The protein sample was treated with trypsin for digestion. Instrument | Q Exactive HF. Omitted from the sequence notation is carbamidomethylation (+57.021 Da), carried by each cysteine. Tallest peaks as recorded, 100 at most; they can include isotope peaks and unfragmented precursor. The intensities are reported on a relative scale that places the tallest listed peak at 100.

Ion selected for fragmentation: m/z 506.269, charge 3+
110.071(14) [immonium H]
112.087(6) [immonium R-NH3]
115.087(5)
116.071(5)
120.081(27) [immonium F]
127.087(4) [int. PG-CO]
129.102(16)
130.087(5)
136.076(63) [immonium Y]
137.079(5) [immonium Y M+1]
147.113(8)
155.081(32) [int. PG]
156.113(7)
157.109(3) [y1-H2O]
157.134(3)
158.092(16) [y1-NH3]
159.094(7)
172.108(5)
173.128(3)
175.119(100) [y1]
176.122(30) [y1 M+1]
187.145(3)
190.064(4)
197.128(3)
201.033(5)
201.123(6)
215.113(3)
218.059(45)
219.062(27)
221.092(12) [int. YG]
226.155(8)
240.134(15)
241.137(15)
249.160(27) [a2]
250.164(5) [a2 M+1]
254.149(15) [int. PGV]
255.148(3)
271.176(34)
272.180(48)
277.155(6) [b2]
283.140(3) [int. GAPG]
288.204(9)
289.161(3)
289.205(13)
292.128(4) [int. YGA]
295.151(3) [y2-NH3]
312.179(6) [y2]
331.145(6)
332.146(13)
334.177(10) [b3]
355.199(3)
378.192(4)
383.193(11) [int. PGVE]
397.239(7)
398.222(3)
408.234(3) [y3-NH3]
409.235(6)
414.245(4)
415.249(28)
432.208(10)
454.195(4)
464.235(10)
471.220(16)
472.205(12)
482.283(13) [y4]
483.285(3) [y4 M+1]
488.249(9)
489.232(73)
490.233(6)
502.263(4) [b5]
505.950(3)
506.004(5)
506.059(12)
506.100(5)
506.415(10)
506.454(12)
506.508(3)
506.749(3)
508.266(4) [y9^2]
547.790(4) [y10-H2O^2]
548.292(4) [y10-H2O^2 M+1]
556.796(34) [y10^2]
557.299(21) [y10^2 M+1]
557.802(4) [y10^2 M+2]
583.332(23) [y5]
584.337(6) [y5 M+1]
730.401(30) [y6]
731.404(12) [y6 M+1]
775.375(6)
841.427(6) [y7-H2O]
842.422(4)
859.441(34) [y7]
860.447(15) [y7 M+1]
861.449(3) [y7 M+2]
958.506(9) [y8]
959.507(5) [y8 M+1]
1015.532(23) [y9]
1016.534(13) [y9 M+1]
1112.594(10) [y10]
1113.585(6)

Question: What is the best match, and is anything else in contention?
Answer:
1. IYGAPGVEFTGLHR, very high

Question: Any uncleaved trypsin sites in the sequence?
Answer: None.

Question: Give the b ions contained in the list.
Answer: b2, b3 and b5.

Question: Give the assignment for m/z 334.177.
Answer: Peak m/z 334.177 -> b3: the first 3 residues (IYG), charge 1+.

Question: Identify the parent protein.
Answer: Lethal(2) giant larvae protein homolog 1 (LLGL1, Q15334), residues 60 to 73.